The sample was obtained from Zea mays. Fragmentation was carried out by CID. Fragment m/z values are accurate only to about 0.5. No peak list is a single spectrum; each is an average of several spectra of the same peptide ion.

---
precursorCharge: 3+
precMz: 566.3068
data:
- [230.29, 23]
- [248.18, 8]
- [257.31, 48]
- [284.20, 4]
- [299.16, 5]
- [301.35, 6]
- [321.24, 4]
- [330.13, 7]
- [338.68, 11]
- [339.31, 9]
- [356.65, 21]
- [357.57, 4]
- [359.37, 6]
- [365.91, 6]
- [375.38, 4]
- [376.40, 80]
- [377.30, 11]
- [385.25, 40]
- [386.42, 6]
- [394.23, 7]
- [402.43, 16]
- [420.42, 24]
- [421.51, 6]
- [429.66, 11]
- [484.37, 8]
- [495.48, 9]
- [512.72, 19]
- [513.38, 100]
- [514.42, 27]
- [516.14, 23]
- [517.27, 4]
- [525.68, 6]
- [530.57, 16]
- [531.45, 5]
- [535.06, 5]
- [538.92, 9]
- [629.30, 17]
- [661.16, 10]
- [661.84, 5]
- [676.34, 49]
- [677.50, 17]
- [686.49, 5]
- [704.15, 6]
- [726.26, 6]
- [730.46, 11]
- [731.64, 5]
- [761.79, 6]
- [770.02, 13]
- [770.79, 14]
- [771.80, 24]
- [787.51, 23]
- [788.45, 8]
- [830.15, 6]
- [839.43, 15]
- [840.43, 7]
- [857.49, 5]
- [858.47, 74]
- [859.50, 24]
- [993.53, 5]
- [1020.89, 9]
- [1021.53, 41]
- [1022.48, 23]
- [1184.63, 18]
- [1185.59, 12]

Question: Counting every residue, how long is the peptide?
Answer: It contains 11 residues.

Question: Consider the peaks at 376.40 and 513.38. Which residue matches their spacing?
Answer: The interval measures 136.98 and matches histidine (H), residue mass 137.06.

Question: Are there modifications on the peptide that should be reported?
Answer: The answer is yes: a TMT 6/10/11-plex tag on the N-terminus and a TMT 6/10/11-plex tag on K11.

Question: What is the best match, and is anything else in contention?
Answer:
1. [+229.1629]-GDNLTGAYYHK[+229.1629] (very high, 99%)

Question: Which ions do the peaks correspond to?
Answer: 257.31 is y2^2+; 338.68 is y3^2+; 365.91 is b5^2+; 376.40 is y1; 377.30 is y1 isotope; 385.25 is b6-H2O^2+; 394.23 is b6^2+; 402.43 is b2; 420.42 is y4^2+; 429.66 is b7^2+; 484.37 is y6^2+; 495.48 is y2-H2O; 513.38 is y2; 514.42 is y2 isotope; 516.14 is b3; 517.27 is b3 isotope; 535.06 is y7^2+; 629.30 is b4; 661.16 is b10^2+; 676.34 is y3; 677.50 is y3 isotope; 730.46 is b5; 731.64 is b5 isotope; 787.51 is b6; 788.45 is b6 isotope; 839.43 is y4; 858.47 is b7; 859.50 is b7 isotope; 1021.53 is b8; 1022.48 is b8 isotope; 1184.63 is b9; 1185.59 is b9 isotope

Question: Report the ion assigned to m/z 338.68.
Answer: m/z 338.68, ion y3^2+, the last 3 residues (YHK), charge 2+.

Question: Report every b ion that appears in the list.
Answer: b2, b3, b4, b5, b6, b7, b8, b9 and b10.

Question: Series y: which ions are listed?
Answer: y1, y2, y3, y4, y6 and y7.